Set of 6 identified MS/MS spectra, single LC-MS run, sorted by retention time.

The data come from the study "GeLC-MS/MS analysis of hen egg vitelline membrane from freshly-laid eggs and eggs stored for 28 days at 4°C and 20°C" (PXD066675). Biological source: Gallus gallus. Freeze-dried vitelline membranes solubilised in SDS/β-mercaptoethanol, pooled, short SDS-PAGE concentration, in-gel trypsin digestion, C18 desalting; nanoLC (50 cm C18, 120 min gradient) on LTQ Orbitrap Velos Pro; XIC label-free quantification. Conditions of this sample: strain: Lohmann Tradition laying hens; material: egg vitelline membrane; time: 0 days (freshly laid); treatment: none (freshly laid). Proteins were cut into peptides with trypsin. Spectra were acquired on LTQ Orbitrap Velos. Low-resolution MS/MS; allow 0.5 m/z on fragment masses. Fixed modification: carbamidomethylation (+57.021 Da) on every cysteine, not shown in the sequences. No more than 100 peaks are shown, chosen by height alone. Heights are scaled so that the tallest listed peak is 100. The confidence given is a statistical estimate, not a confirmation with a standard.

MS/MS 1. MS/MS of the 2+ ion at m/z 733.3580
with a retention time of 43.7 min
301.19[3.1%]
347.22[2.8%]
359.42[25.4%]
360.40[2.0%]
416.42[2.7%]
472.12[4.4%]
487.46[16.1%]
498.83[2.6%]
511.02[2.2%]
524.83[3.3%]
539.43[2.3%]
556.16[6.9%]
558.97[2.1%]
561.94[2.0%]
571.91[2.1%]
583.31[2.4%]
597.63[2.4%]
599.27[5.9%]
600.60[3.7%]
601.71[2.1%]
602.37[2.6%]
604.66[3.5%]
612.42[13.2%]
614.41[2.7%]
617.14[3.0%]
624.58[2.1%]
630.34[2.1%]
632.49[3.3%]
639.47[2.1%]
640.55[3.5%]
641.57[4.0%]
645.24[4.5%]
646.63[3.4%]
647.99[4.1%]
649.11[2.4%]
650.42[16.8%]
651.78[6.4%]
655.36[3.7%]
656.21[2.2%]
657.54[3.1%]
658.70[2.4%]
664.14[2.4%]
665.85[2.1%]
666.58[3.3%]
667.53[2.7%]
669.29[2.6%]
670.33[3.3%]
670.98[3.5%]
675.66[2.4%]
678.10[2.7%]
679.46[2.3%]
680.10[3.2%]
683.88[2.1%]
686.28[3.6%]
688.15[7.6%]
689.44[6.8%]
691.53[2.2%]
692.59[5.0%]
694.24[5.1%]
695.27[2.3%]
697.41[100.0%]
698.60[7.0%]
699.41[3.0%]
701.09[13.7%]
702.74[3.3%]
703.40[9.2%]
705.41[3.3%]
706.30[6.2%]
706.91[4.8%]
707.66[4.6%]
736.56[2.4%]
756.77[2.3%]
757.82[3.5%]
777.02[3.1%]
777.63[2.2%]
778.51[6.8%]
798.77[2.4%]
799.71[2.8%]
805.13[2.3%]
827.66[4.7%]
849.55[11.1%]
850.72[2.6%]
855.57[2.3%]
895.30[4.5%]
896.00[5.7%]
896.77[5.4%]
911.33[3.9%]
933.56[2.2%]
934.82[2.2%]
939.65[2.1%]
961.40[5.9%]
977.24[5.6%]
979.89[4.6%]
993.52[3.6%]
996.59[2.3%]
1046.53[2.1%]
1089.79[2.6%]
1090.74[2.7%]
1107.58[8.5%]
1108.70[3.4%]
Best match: EILNM[Oxidation]AQYQPSR
Reliability: firm
Modified residues: oxidation on M5; Molecular formula: C62H100N18O21S; Precursor error: -1.1 ppm; Species: Gallus gallus
Interpreted peaks: y3 (359.42) | y3 isotope (360.40) | y4 (487.46) | y10++ (612.42) | y5 (650.42) | y6 (778.51) | y7 (849.55) | y7 isotope (850.72) | y8 (996.59) | b9 (1107.58) | b9 isotope (1108.70)

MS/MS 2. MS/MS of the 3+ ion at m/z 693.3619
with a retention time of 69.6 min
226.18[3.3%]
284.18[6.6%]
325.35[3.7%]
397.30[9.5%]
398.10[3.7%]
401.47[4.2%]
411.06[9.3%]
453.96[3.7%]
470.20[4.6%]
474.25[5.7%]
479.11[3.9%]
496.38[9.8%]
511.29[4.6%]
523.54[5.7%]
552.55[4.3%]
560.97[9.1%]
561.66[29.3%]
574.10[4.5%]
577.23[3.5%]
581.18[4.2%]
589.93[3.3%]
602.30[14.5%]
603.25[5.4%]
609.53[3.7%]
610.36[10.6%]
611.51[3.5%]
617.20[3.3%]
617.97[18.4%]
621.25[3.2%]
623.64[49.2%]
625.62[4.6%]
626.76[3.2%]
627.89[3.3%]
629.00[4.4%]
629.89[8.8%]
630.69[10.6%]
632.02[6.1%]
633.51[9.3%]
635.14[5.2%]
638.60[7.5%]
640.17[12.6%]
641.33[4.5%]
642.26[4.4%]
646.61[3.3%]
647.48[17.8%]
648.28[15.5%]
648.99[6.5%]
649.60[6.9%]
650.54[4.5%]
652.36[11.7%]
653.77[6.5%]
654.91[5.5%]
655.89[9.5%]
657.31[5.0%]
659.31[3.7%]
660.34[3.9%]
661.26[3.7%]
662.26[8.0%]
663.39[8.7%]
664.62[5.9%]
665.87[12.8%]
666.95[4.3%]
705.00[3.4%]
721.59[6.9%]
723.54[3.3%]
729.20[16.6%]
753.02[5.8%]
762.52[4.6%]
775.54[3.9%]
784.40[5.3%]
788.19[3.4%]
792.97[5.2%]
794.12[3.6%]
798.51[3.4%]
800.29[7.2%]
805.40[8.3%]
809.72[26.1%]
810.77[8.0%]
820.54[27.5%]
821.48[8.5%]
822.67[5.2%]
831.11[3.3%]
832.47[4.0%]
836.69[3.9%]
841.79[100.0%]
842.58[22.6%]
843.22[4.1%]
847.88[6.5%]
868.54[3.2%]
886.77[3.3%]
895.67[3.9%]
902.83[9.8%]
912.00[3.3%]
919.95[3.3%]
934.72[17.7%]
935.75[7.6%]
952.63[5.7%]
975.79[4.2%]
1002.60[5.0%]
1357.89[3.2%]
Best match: LPWPQVPGVM[Oxidation]HPLNPSHR
Reliability: firm
Modified residues: oxidation on M10; Molecular formula: C95H144N28O23S; Precursor error: -2.0 ppm; Species: Gallus gallus
Interpreted peaks: b3 (397.30) | y7++ (411.06) | y4 (496.38) | b10++ or y15+++ (561.66) | y10++ (602.30) | y5 (610.36) | y5 isotope (611.51) | y16+++ (623.64) | b11++ (629.89) | y17+++ (655.89) | b6 (721.59) | y6 (723.54) | y13++ (729.20) | y14++ (792.97) | y7 (820.54) | y7 isotope (821.48) | y15++ (841.79) | y16++ (934.72) | b17++ (952.63) | y12 (1357.89)

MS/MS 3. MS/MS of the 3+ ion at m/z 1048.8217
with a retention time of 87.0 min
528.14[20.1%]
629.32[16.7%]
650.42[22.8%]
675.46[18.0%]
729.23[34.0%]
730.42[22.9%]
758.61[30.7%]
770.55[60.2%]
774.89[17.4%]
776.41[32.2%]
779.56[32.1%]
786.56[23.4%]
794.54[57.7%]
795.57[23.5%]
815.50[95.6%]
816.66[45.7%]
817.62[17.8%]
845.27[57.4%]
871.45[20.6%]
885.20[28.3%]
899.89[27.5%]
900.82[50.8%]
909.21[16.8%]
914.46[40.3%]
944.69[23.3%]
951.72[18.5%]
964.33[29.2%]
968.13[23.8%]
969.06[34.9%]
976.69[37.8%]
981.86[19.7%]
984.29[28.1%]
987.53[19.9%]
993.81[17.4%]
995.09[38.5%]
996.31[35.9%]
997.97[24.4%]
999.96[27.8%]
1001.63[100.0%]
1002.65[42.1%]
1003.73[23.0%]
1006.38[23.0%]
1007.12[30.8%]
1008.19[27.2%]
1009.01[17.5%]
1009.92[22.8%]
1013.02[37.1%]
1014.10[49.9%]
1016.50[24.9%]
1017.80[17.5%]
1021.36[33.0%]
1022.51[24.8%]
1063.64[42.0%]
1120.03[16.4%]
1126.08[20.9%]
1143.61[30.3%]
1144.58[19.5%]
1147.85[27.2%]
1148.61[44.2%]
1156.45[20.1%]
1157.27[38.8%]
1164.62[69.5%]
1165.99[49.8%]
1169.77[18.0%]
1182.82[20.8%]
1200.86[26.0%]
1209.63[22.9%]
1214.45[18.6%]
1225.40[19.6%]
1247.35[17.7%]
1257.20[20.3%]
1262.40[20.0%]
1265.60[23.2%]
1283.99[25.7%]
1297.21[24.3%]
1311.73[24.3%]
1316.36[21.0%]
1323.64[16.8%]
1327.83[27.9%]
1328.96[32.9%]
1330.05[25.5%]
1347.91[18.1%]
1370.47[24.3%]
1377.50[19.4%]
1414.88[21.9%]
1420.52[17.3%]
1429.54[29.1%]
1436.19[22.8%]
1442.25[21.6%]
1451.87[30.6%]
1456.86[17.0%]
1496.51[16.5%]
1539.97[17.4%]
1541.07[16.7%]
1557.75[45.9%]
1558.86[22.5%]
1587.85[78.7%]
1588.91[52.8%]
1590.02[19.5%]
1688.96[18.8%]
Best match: ELGGREAGEEDGGAGATPYYYSVGELQVGGR
Reliability: firm
Modified residues: none; Molecular formula: C134H202N38O50; Precursor error: +0.0 ppm; Species: Gallus gallus
Interpreted peaks: b13++ or y6 (629.32) | b16++ (729.23) | y7 (758.61) | b8 or b17-H2O++ (770.55) | b17++ (779.56) | y14++ (794.54) | y8 (815.50) | y8 isotope (816.66) | y15++ (845.27) | a9 or y16-H2O++ (871.45) | y17++ (909.21) | y9 (914.46) | y18++ (944.69) | y10 (1001.63) | y10 isotope (1002.65) | b21-H2O++ (1063.64) | b11 (1143.61) | b11 isotope (1144.58) | y11 (1164.62) | b23++ (1165.99) | y12 (1327.83) | y29++ (1451.87) | b17 (1557.75) | b17 isotope (1558.86) | y14 (1587.85) | y14 isotope (1588.91) | y15 (1688.96)

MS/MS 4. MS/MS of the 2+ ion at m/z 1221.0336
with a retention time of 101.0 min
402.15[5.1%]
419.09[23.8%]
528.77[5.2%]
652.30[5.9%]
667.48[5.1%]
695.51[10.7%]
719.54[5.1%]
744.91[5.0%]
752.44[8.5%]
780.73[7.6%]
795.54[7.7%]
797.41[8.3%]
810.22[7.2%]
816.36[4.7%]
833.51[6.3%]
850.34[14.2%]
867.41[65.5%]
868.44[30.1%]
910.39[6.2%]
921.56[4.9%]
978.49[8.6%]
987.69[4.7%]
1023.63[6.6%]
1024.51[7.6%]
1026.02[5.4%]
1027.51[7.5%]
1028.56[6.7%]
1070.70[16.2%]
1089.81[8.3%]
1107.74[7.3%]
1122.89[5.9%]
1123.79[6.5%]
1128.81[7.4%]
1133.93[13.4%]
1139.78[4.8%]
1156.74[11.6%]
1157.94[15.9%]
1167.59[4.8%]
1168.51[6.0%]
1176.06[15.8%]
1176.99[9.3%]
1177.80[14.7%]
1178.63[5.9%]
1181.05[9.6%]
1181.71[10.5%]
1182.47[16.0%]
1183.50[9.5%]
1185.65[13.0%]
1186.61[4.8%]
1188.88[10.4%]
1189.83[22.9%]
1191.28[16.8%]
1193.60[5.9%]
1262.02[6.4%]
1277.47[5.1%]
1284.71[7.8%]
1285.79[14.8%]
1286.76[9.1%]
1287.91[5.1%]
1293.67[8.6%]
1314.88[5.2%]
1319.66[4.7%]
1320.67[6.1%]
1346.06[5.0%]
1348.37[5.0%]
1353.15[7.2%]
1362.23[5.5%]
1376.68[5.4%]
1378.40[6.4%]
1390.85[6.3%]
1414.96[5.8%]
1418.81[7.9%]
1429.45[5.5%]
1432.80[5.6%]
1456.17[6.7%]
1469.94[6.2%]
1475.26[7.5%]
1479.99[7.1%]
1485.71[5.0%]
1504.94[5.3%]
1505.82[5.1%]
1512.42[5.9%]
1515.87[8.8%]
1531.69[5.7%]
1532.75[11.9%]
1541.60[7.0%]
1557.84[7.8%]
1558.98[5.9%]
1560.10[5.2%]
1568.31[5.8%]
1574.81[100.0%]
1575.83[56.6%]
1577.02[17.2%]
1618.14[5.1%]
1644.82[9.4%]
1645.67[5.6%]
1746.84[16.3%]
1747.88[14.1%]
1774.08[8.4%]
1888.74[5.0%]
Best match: RFDFEGDCEYVLIQNYCGR
Reliability: firm
Modified residues: only the fixed ones; Molecular formula: C106H153N29O34S2; Precursor error: -2.0 ppm; Species: Gallus gallus
Interpreted peaks: b3-NH3 (402.15) | b3 (419.09) | y5-NH3 (652.30) | a5 (667.48) | b5 (695.51) | b6 (752.44) | y6 (797.41) | b7-NH3 (850.34) | b7 (867.41) | b7 isotope (868.44) | y7 (910.39) | y8 (1023.63) | b8 (1027.51) | b9 (1156.74) | y10 (1285.79) | y10 isotope (1286.76) | b10 (1319.66) | y11 (1414.96) | b11 (1418.81) | b12 (1531.69) | y12-NH3 (1557.84) | y12-NH3 isotope (1558.98) | y12 (1574.81) | y12 isotope (1575.83) | b13 (1644.82) | b13 isotope (1645.67) | y14 (1746.84) | y14 isotope (1747.88)

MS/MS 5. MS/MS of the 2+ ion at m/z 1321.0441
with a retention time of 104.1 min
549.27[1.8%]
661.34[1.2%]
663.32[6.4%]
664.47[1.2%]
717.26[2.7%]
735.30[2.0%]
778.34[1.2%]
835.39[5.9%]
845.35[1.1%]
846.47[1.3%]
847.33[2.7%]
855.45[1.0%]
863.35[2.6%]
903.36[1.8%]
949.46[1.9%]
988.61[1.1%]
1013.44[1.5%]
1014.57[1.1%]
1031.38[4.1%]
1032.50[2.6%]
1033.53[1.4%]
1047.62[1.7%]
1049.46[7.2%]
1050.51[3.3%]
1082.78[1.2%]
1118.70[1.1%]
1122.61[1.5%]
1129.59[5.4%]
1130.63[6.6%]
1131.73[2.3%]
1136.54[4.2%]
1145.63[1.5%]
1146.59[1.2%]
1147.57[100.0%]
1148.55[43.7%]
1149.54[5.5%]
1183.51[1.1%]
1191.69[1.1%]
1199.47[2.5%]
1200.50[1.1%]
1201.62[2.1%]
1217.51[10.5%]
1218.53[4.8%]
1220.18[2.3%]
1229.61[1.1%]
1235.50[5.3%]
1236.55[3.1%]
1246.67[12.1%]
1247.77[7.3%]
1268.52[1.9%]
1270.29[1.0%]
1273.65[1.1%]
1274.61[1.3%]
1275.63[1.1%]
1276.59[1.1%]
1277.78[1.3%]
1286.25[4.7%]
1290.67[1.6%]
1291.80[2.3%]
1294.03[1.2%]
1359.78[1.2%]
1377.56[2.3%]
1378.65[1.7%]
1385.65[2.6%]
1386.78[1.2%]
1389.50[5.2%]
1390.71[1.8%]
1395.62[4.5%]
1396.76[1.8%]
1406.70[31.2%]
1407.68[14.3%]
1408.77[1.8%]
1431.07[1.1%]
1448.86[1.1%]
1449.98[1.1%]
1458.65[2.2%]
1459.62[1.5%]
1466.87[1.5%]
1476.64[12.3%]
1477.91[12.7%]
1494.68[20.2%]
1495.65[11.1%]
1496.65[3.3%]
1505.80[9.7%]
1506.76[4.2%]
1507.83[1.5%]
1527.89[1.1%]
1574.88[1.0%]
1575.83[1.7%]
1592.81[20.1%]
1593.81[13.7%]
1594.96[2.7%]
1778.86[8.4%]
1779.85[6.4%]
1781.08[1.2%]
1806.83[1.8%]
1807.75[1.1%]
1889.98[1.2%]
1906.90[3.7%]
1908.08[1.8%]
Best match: SDCGEWQWSVCVPTNGDCGLGTR
Reliability: firm
Modified residues: only the fixed ones; Molecular formula: C108H161N33O39S3; Precursor error: -2.1 ppm; Species: Gallus gallus
Interpreted peaks: y6 (663.32) | y6 isotope (664.47) | b6-H2O (717.26) | b6 (735.30) | b7 (863.35) | b8-H2O (1031.38) | b8 (1049.46) | y10 (1050.51) | y11-H2O (1129.59) | y11-NH3 (1130.63) | y11-NH3 isotope (1131.73) | b9 (1136.54) | y11 (1147.57) | y11 isotope (1148.55) | b10-H2O (1217.51) | y21++ (1220.18) | b10 (1235.50) | b10 isotope (1236.55) | y12 (1246.67) | y12 isotope (1247.77) | b11-H2O (1377.56) | b11 (1395.62) | b11 isotope (1396.76) | y13 (1406.70) | y13 isotope (1407.68) | b12-H2O (1476.64) | b12 (1494.68) | b12 isotope (1495.65) | y14 (1505.80) | y14 isotope (1506.76) | y15 (1592.81) | y15 isotope (1593.81) | y16 (1778.86) | y16 isotope (1779.85) | y17 (1906.90) | y17 isotope (1908.08)

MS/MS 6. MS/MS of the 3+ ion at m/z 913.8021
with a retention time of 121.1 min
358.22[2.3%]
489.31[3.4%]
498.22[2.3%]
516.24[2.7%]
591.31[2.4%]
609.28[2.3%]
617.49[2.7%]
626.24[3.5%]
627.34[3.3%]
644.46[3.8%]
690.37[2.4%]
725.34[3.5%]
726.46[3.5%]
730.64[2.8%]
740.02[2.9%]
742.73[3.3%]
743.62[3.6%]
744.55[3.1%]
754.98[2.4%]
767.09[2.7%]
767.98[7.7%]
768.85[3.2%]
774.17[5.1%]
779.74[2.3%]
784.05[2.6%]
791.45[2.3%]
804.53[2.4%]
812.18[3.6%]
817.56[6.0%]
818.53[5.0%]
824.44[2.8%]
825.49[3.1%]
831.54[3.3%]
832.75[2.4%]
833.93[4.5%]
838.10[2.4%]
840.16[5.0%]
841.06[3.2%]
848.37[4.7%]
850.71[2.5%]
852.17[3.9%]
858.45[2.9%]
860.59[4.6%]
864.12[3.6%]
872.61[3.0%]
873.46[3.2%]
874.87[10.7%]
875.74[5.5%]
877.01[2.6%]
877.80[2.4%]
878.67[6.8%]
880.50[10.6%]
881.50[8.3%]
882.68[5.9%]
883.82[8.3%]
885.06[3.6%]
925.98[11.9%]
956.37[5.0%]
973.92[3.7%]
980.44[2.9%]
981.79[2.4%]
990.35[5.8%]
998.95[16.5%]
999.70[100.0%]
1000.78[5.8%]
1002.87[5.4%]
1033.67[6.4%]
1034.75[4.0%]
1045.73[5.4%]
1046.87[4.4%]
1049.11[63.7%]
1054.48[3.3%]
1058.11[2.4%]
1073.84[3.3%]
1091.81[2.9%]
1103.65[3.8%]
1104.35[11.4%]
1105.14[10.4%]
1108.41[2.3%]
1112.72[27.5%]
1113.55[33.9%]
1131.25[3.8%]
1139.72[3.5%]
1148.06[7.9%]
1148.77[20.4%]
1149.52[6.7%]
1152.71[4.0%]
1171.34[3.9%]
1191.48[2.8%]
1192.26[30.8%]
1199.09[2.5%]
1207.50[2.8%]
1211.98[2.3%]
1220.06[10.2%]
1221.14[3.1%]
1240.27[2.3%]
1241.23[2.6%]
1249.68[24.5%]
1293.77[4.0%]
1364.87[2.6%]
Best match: GGGADSAQVFTDVGLAFLSDTIKSNLR
Reliability: firm
Modified residues: none; Molecular formula: C119H191N33O41; Precursor error: -1.1 ppm
Interpreted peaks: b5 (358.22) | y4 (489.31) | b7 (516.24) | y7 (831.54) | y16++ (874.87) | y17++ (925.98) | y18++ (998.95) | y9 (1033.67) | y9 isotope (1034.75) | y20++ (1112.72) | y11 (1293.77) | y12 (1364.87)